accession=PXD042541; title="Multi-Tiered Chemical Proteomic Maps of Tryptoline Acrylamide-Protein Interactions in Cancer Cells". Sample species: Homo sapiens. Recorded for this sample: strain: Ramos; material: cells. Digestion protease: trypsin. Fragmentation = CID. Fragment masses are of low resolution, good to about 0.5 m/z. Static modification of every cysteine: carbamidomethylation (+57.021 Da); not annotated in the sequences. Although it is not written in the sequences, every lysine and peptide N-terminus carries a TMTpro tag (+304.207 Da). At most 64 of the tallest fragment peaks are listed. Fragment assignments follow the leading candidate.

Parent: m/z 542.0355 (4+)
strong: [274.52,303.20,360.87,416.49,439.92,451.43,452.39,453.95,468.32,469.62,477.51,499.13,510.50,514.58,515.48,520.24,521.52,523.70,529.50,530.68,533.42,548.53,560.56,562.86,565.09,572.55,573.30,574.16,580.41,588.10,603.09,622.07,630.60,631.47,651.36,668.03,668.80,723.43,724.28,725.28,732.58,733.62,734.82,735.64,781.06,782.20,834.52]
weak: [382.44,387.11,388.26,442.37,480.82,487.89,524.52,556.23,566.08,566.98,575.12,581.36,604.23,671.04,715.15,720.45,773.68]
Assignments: y1 (451.43) | y2 (580.41) | y5++ (480.82) | y6++ (574.16) | y7++ (630.60) | y8++ (723.43) | y9++ (781.06) | b1 (468.32) | b3 (720.45) | b3++ (360.87) | b4++ (453.95) | b5++ (510.50) | b7++ (668.03) | b10+++ (572.55) | y1 isotope (452.39) | y2 isotope (581.36)
Putative peptide: YHDWLWENHEK - confident, 99%
PTMs: only the fixed ones | Formula: C89[13C]14H143N21[15N]4O26 | Calculated monoisotopic mass: 2164.0987 Da | Precursor error: +6.5 ppm | Share of listed intensity explained: 41% | Protein match: Methyl-CpG-binding domain protein 4 (MBD4, O95243) | Taxon: Homo sapiens | Residues the ladder does not order: N8-H9